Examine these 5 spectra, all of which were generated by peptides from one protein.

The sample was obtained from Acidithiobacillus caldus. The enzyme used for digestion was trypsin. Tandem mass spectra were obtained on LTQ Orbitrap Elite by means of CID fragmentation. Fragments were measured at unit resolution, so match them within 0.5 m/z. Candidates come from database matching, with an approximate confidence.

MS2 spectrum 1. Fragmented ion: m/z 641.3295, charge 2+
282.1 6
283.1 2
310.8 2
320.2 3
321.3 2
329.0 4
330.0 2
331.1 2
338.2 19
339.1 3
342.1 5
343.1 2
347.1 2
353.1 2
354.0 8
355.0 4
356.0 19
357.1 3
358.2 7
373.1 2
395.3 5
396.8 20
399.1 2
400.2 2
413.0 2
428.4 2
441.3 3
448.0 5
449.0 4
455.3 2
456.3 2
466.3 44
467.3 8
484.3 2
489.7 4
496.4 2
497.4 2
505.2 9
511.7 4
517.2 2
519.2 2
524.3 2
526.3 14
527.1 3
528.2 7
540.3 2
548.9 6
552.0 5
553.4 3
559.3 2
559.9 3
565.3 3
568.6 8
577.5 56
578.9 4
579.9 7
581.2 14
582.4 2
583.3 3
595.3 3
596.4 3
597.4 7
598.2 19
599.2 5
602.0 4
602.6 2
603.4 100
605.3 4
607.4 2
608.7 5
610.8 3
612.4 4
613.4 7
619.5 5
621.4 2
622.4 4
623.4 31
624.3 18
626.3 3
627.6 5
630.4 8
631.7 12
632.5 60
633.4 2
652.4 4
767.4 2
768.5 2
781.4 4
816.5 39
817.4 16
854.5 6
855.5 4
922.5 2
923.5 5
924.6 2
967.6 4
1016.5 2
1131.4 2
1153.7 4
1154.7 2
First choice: KGELSDADYRK
P(correct): 0.99
Peaks accounted for:
- y3, 466.3
- y4, 581.2
- y5, 652.4
- y6, 767.4
- y7, 854.5
- y8, 967.6
- y10, 1153.7
- y10++, 577.5
- b6, 630.4
- b8, 816.5
- b5-H2O, 497.4
- b6-H2O, 612.4
- b6-NH3, 613.4
- b10++ or y10-H2O++, 568.6
- precursor-H2O++, 632.5
- y3 iso1, 467.3
- b8 iso1, 817.4
- y7 iso1, 855.5
- y10 iso1, 1154.7

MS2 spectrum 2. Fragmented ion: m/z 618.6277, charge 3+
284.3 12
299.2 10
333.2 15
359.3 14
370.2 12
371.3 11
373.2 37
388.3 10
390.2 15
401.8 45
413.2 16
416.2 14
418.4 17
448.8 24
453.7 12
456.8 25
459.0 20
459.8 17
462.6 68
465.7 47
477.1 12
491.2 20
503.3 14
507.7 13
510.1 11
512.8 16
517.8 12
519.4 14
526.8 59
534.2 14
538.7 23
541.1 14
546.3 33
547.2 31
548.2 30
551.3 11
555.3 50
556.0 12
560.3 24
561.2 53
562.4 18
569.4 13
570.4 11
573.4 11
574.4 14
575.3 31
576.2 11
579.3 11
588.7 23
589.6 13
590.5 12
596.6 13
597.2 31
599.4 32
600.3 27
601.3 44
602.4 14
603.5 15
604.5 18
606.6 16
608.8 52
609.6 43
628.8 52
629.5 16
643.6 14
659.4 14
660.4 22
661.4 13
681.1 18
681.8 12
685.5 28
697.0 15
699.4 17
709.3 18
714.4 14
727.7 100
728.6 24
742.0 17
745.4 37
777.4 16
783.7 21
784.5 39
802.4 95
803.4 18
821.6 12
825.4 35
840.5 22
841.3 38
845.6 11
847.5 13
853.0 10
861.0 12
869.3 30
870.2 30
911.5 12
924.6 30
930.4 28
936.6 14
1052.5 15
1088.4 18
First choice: ALDHGMEAVQGPWESAR
P(correct): 0.99
Peaks accounted for:
- y3, 333.2
- y6, 745.4
- y6++, 373.2
- y7, 802.4
- y7++, 401.8
- y8, 930.4
- y8++, 465.7
- y12++, 681.1
- y13++, 709.3
- b8, 825.4
- b8++, 413.2
- b9++, 462.6
- b10, 1052.5
- b10++, 526.8
- b11++, 555.3
- b13++, 697.0
- b16++, 840.5
- y7 iso1, 803.4

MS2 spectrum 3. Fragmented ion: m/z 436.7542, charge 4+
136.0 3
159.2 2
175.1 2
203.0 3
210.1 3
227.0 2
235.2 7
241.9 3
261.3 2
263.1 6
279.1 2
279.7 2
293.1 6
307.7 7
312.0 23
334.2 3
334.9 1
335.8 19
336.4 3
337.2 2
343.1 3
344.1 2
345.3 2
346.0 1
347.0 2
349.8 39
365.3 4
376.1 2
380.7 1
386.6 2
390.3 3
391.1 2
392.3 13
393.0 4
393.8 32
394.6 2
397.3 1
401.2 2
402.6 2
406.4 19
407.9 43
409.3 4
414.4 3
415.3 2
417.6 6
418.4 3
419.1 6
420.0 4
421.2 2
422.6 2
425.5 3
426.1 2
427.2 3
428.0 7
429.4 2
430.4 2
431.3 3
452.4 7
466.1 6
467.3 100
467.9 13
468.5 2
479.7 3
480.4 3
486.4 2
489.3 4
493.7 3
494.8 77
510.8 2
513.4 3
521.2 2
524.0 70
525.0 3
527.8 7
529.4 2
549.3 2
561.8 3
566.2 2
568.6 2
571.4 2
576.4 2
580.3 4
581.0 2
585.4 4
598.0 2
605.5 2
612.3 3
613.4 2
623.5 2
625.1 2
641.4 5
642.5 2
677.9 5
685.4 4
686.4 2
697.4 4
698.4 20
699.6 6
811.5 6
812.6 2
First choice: YVKPPLIFGDVSRPR
P(correct): 0.99
Peaks accounted for:
- y1, 175.1
- y7++, 393.8
- y8++, 467.3
- y8+++, 312.0
- y9++, 524.0
- y13+++, 494.8
- b2, 263.1
- b5, 585.4
- b6, 698.4
- b7, 811.5
- b7++, 406.4
- b6++ or y9+++, 349.8
- b6 iso1, 699.6
- b7 iso1, 812.6

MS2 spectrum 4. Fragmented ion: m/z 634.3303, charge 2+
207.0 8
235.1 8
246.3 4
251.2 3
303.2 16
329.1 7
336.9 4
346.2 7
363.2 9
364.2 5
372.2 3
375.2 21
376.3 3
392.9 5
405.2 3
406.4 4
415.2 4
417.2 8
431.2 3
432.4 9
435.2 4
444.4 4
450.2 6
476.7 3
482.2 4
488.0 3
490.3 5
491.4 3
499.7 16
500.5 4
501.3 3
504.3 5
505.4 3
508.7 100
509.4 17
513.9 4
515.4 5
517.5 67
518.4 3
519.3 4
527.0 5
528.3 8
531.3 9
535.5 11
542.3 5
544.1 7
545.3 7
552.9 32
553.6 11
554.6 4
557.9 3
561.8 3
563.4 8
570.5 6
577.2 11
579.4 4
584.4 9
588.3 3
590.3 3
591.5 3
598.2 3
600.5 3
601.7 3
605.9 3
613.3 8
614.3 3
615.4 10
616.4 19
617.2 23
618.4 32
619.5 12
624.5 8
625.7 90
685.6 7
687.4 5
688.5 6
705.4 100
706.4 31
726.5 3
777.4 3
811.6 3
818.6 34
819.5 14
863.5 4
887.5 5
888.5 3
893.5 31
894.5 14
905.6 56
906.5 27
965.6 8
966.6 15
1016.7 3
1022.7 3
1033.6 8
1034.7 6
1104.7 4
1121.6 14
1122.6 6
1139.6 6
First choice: YAQSLSSRPMK
P(correct): 0.99
Peaks accounted for:
- y3, 375.2
- y4, 531.3
- y5, 618.4
- y6, 705.4
- y7, 818.6
- y8, 905.6
- y9, 1033.6
- y9++, 517.5
- y10++, 552.9
- b2, 235.1
- b3, 363.2
- b4, 450.2
- b5, 563.4
- b8, 893.5
- b10, 1121.6
- y6-H2O, 687.4
- y6-NH3, 688.5
- y8-H2O, 887.5
- y9-NH3, 1016.7
- b3-NH3, 346.2
- b4-H2O, 432.4
- b5-H2O, 545.3
- a2, 207.0
- precursor-H2O++, 625.7
- y3 iso1, 376.3
- y5 iso1, 619.5
- y6 iso1, 706.4
- y7 iso1, 819.5
- b8 iso1, 894.5
- y8 iso1, 906.5
- y9 iso1, 1034.7
- b10 iso1, 1122.6

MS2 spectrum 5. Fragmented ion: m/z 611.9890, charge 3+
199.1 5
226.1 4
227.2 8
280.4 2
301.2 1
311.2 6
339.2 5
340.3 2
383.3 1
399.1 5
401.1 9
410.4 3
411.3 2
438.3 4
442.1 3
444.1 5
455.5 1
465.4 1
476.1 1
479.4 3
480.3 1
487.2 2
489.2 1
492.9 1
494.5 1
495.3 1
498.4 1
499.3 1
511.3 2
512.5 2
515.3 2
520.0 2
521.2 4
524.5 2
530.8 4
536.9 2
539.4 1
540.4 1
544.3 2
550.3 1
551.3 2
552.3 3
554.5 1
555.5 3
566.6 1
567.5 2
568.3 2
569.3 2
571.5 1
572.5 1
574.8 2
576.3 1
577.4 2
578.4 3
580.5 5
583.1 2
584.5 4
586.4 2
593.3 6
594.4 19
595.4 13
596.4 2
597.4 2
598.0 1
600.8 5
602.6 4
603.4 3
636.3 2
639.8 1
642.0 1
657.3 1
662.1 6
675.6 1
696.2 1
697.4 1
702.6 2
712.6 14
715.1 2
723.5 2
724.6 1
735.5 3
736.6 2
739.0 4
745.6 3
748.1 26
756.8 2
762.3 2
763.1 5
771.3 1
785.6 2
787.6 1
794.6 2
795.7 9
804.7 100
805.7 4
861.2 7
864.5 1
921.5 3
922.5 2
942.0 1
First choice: ILLATYFESVADHAQR
P(correct): 0.99
Peaks accounted for:
- y10++, 580.5
- y12++, 712.6
- y13++, 748.1
- y14++, 804.7
- b2, 227.2
- b5, 512.5
- y14-H2O++, 795.7
- a2, 199.1

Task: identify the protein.
5-methyltetrahydropteroyltriglutamate--homocysteine methyltransferase (metE, A0A1E7YXM6).

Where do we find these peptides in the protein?
ILLATYFESVADHAQR (262-277), ALDHGMEAVQGPWESAR (388-404), KGELSDADYRK (478-488), YVKPPLIFGDVSRPR (545-559), YAQSLSSRPMK (568-578).

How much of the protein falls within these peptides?
Out of 783 residues, 70; that is 9%.